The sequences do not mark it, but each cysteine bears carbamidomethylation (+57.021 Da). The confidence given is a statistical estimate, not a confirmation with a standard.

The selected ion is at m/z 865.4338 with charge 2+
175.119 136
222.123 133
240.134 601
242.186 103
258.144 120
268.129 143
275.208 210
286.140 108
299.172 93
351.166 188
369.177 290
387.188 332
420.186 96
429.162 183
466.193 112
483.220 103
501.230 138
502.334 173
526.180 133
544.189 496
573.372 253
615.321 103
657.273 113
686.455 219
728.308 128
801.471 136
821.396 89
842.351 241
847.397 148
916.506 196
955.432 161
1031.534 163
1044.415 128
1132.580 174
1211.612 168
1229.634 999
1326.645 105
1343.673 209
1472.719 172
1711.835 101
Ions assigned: b2-H2O 240.134, internal LK 242.186, b2 258.144, y2 275.208, internal IAN 299.172, b3-H2O 369.177, b3 387.188, internal PTDD 429.162, b4-H2O 483.220, b4 501.230, y4 502.334, internal PTDDD 544.189, y5 573.372, y11²⁺ 615.321, internal PTDDDI 657.273, y6 686.455, y8 916.506, y9 1031.534, b9 1044.415, y10 1132.580, y11-H2O 1211.612, y11 1229.634, y12-NH3 1326.645, y12 1343.673, y13 1472.719
Proposed sequence: EKENPTDDDIANLKK
Est. probability: 0.99
Alternative assignments: n/a
Matched intensity: 74%
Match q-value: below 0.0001

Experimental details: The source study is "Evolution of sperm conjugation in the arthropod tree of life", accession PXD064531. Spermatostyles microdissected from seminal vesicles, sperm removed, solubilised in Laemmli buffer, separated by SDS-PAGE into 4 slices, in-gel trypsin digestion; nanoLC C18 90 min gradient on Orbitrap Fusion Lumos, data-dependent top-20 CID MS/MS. Proteolysis: trypsin. Spectra were acquired on Orbitrap Fusion Lumos.